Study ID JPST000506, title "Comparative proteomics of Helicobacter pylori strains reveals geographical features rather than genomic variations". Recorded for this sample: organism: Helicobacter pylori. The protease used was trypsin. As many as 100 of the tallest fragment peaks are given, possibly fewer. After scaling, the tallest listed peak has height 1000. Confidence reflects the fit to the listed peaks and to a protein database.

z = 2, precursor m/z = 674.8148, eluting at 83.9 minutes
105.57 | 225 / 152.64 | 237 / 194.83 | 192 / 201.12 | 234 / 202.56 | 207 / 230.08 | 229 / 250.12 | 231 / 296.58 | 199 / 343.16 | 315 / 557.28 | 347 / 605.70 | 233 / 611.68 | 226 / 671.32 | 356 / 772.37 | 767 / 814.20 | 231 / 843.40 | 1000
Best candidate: LDNYATNSH[Carbamidomethyl]TR (confidence 0.70); else something else (confidence 0.30)
Observed mass: 1347.615 Da
Peak annotations: 201.12 a2 | 230.08 DN internal | 343.16 b3 | 557.28 y4 | 671.32 y5 | 772.37 y6 | 843.40 y7